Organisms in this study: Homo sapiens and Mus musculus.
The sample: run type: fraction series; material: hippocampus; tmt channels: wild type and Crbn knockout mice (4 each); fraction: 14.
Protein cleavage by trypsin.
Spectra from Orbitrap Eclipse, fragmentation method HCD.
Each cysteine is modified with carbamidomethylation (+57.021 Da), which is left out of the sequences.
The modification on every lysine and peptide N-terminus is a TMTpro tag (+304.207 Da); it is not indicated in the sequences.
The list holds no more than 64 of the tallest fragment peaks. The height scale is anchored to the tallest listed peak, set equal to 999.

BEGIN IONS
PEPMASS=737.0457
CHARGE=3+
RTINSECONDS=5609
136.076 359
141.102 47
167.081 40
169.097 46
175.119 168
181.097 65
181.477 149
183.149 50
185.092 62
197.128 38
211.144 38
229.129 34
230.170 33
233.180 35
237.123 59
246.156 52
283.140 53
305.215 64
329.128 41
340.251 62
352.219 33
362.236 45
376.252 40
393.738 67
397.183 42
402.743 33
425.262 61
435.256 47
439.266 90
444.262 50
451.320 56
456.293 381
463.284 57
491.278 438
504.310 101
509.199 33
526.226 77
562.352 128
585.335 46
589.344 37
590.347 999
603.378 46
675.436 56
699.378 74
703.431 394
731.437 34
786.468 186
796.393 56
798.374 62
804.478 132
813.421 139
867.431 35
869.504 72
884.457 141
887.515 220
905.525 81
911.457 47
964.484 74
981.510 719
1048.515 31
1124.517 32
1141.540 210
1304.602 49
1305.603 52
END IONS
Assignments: Imm-Y 136.076, int(PA-CO) 141.102, int(PA) 169.097, y1 175.119, int(PI-CO) 183.149, int(PI) 211.144, y2-NH3 229.129, y2 246.156, int(PAN) 283.140, cleaved tag 305.215, int(CPA) 329.128, b1 362.236, int(PANN) 397.183, y4-NH3 439.266, y4 456.293, a2 463.284, b2 491.278, int(PANNE) 526.226, a3 562.352, y5 585.335, b3 590.347, a4 675.436, y6 699.378, b4 703.431, b5-H2O 786.468, y7-NH3 796.393, b5 804.478, y7 813.421, y8-NH3 867.431, y8 884.457, b6-H2O 887.515, b6 905.525, y9-NH3 964.484, y9 981.510, y10-NH3 1124.517, y10 1141.540, y11 1304.602, y11 iso1 1305.603
First choice: GEVITTYCPANNEPIAR
Reliability: 99%
Mods: only the fixed ones | Chemical formula: C89[13C]7H154N24[15N]2O31S | Calculated mass: 2208.1170 Da | Error: -0.8 ppm | Intensity explained: 81% | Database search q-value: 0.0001 | Residues the ladder does not order: P14-I15